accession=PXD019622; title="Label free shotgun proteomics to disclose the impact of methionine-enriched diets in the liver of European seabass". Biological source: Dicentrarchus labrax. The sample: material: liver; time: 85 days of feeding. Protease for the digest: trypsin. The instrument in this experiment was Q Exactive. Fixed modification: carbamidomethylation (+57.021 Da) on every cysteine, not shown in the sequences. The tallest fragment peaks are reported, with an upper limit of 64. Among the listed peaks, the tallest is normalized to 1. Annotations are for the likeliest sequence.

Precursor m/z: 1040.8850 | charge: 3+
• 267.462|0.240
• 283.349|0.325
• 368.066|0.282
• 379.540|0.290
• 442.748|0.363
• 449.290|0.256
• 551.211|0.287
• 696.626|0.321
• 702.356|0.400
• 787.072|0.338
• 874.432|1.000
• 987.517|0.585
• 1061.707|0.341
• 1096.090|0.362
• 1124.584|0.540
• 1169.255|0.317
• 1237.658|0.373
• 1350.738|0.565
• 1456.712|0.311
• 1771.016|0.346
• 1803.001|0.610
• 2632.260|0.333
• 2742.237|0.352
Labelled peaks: [(551.211, "y4"), (874.432, "y7"), (987.517, "y8"), (1124.584, "y9"), (1237.658, "y10"), (1350.738, "y11"), (1803.001, "y15")]
Candidate peptides:
* GIAEFIVMAADAEPLEIILHLPLLCEDK - 90%
Modifications: only the fixed ones | Molecular formula: C142H230N32O42S2 | Calculated monoisotopic mass: 3119.6287 Da | Explained intensity: 43% | Bond coverage: 7 of 27